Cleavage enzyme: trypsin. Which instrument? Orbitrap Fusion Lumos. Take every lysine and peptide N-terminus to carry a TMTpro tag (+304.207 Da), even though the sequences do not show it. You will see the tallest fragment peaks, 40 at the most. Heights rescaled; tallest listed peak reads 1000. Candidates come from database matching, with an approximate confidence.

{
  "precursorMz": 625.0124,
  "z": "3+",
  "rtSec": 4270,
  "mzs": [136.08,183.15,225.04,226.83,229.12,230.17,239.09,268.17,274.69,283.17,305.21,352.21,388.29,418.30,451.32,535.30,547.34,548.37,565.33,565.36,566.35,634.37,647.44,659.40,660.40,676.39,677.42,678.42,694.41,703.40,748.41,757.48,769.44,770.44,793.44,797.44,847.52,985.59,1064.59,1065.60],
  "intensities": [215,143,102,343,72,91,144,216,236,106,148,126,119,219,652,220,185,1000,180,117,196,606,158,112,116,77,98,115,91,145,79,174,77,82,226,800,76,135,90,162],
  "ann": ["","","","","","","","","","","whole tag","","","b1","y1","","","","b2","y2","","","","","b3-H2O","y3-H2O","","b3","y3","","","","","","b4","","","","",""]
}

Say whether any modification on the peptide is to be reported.
Yes, record oxidation on M2.

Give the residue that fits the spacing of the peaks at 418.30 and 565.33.
Here the gap is 147.03, a match for methionine (M) with oxidation with its residue mass of 147.04.

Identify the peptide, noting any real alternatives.
IM(ox)IDLDGTENK (99%)

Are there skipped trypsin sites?
Missed cleavages: none.

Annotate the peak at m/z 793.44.
The peak at m/z 793.44 is b4: the first 4 residues (IMID), charge 1+.

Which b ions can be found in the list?
b1, b2, b3 and b4.

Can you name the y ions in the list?
y1, y2 and y3.